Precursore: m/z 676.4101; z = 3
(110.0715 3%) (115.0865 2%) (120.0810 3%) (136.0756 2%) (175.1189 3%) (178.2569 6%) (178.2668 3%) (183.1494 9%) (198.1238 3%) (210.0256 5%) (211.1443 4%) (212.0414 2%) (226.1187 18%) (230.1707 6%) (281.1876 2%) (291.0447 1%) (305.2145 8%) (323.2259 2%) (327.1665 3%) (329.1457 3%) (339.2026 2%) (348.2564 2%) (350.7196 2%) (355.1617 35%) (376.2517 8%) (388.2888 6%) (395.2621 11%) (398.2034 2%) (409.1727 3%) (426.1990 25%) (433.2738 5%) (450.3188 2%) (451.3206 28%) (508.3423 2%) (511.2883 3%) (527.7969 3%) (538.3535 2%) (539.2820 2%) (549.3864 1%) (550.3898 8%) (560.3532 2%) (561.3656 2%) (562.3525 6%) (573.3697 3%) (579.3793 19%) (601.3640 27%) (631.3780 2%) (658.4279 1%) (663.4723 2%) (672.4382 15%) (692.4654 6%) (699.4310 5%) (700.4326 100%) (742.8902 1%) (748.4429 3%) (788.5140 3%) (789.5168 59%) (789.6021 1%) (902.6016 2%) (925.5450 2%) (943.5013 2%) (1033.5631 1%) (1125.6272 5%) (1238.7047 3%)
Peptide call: [+304.2071]-AGPAVPQEAIPLQK[+304.2071] [secure, 99%]
PTMs: a TMTpro tag on the N-terminus and a TMTpro tag on K14
Molecular formula: C80[13C]14H157N19[15N]4O25
Theoretical neutral mass: 2026.2072 Da
Precursor error: +0.6 ppm
Bond coverage: 10 of 13
Measured neutral mass: 2026.208 Da
Residues the ladder does not order: P3-A4, P6-Q7, E8-A9
Fragment matches:
700.4326  b5+
789.5168  y4+
355.1617  int(PQE)
451.3206  y1+
601.3640  b4+
426.1990  int(PQEA)
579.3793  y2+
226.1187  int(PQ)
672.4382  a5+
395.2621  y4++
183.1494  int(IP-CO)
376.2517  b1+
305.2145  whole tag
692.4654  y3+
562.3525  y2-NH3+
1125.6272  b9+
433.2738  b2+
211.1443  int(IP)
573.3697  a4+
1238.7047  b10+
329.1457  int(QEA)
198.1238  int(PQ-CO)
339.2026  int(PLQ)
561.3656  y2-H2O+
902.6016  y5+
925.5450  b7+
539.2820  int(PQEAI)
348.2564  a1+

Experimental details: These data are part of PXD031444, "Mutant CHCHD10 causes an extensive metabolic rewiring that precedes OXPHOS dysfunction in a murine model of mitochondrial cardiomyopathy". The material is from Mus musculus. The sample: material: heart. The peptides come from proteins digested with trypsin. MS2 spectra: HCD, acquired on Orbitrap Fusion Lumos.